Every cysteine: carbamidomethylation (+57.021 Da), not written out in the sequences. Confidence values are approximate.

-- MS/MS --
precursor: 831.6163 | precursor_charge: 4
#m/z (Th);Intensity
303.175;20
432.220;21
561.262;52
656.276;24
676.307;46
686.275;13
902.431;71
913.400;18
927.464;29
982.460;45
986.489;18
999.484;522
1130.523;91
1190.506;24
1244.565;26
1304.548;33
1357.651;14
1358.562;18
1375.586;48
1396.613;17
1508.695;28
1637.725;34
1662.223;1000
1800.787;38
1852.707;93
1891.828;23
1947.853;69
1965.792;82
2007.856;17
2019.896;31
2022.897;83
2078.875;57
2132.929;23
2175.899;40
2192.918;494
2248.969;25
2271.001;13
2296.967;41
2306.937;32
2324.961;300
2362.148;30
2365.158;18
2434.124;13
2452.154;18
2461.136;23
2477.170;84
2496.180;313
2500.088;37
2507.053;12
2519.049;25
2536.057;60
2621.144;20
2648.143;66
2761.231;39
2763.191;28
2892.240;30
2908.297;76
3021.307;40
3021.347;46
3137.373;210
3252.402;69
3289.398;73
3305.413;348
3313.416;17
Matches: {"ADNNFNKEQQNAFYEILNM(ox)PNLNEEQR plus an aluminium ion in place of three protons (+23.958 Da), site not determined": "40%", "none of these": "60%"}
Observed mass: 3322.436 Da
Marked peaks:
y2: 303.175
y3: 432.220
y4: 561.262
y7: 902.431
y8-NH3: 982.460
y8: 999.484
precursor(2+): 1662.223
a19: 2296.967
b19-H2O: 2306.937
b19: 2324.961
y20: 2496.180
b21-NH3: 2519.049
b21: 2536.057
b23: 2763.191
b24: 2892.240
b25: 3021.307
y26: 3252.402

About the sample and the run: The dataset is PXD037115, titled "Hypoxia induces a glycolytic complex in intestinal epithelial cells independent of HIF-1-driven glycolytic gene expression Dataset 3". In terms of species, the sample is from Homo sapiens. Sample details: strain: Caco-2; material: cells. Enzyme used for proteolysis: trypsin. The peptides were measured on Q Exactive. Multiply charged fragments may be listed at their singly charged m/z, since the data were charge-deconvoluted.